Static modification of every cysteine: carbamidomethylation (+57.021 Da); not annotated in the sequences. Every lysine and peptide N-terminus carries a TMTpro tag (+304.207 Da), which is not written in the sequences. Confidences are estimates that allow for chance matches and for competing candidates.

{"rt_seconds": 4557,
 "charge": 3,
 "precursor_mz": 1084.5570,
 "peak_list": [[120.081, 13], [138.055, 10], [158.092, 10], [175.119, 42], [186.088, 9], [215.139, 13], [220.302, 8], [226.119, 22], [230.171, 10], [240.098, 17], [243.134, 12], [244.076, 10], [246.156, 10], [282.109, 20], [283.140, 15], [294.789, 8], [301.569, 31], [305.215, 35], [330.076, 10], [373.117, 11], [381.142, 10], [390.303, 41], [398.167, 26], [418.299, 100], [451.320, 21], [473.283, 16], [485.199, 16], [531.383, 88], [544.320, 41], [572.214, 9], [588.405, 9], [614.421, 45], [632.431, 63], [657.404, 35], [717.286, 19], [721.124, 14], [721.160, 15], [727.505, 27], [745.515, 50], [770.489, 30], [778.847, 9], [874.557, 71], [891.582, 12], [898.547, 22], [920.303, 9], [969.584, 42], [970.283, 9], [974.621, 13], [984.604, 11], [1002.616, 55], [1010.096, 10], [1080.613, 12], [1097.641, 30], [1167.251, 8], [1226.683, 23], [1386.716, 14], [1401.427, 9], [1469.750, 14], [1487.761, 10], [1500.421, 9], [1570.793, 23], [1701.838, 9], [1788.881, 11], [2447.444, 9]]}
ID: LLTLEQPQGDSMM(ox)TCEQAQLLANLAR
Confidence: 50%
Other possibilities: LLTLEQPQGDSM(ox)MTCEQAQLLANLAR (45%)
Fragment assignments for the leading candidate: y(1)-NH3 at 158.092; y(1) at 175.119; internal QG at 186.088; internal LT at 215.139; internal QP at 226.119; internal LE at 243.134; y(2) at 246.156; internal PQG at 283.140; cleaved tag at 305.215; a(1) at 390.303; internal PQGD at 398.167; b(1) at 418.299; y(4) at 473.283; internal PQGDS at 485.199; b(2) at 531.383; y(5) at 544.320; b(3)-H2O at 614.421; b(3) at 632.431; y(6) at 657.404; b(4)-H2O at 727.505; b(4) at 745.515; y(7) at 770.489; b(5) at 874.557; y(8) at 898.547; y(9) at 969.584; a(6) at 974.621; b(6)-H2O at 984.604; b(6) at 1002.616; y(10)-NH3 at 1080.613; y(10) at 1097.641; y(11) at 1226.683; y(12) at 1386.716; y(13)-H2O at 1469.750; y(13) at 1487.761; y(14)-CH4SO at 1570.793; y(15)-CH4SO at 1701.838; y(16)-CH4SO at 1788.881

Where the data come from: The sample material stems from Rattus norvegicus. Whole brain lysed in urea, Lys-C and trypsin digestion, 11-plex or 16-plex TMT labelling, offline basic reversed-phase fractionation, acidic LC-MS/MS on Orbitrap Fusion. Recorded for this sample: material: whole brain. The peptides result from digestion with trypsin. Tandem mass spectra were obtained on Orbitrap Fusion by means of HCD fragmentation.